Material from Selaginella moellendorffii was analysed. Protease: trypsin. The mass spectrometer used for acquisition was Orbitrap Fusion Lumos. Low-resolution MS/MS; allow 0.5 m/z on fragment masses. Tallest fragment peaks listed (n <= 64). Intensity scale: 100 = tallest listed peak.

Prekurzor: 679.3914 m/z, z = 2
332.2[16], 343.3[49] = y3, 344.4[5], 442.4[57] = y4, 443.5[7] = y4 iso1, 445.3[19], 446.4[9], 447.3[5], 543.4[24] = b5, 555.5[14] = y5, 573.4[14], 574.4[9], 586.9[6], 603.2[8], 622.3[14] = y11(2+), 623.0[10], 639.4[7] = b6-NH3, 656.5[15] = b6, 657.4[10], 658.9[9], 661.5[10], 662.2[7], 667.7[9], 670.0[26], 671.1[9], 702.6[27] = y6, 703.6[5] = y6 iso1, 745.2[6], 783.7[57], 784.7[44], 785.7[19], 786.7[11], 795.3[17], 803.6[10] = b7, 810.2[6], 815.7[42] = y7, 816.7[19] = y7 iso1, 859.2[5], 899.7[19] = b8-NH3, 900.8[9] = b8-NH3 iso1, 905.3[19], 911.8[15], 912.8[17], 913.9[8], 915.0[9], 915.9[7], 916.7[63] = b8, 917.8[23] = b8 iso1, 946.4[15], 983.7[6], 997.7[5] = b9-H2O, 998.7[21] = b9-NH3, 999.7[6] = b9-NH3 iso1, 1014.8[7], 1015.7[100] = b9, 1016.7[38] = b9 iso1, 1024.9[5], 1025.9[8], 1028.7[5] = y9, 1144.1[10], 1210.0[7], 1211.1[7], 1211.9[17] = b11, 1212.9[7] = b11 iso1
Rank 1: DVDNVLFLVPVK
Assignment confidence: 99%
Not ruled out: none
Formula: C64H104N14O18
Error: +2.2 ppm
Intensity explained: 55%
Backbone bonds with an ion: 8 of 11
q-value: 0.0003
Precursor neutral mass: 1356.768 Da
Order not shown by the fragments: V2-D3, N4-V5, P10-V11